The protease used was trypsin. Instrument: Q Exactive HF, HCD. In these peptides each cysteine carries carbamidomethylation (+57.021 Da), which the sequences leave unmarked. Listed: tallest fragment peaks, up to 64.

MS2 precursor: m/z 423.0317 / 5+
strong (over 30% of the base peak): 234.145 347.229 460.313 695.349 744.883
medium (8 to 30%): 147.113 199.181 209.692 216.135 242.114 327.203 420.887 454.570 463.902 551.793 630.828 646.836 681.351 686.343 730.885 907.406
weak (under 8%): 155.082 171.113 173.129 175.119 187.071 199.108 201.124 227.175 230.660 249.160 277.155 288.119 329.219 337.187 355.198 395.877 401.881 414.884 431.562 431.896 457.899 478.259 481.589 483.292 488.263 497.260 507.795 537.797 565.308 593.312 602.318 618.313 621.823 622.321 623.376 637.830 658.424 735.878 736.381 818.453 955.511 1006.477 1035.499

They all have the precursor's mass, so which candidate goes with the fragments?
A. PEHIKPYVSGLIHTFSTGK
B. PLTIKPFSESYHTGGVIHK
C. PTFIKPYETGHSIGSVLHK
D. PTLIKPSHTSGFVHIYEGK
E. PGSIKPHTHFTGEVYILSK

The answer is E.

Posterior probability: 99%
Peak identities: 147.11 (y1 +K), 234.15 (y2 +S), 347.23 (y3 +L), 460.31 (y4 +I), 230.66 (y4++), 623.38 (y5 +Y), 431.90 (y11+++), 155.08 (b2 +PG), 242.11 (b3 +S), 355.20 (b4 +I), 483.29 (b5 +K), 818.45 (b8 +PHT), 955.51 (b9 +H), 478.26 (b9++), 551.79 (b10++ +F), 602.32 (b11++ +T), 401.88 (b11+++), 630.83 (b12++ +G), 420.89 (b12+++), 695.35 (b13++ +E), 463.90 (b13+++), 744.88 (b14++ +V), 216.14 (y2-H2O), 329.22 (y3-H2O), 337.19 (b4-H2O), 593.31 (b11-H2O++), 621.82 (b12-H2O++), 686.34 (b13-H2O++), 735.88 (b14-H2O++), 327.20 (a4), 173.13 (internal SI-CO), 187.07 (internal GE), 199.18 (internal IL-CO), 201.12 (internal SI), 227.18 (internal IL), 249.16 (internal YI-CO), 277.16 (internal YI), 288.12 (internal TGE), 622.32 (b12-H2O++ 13C), 736.38 (b14-H2O++ 13C)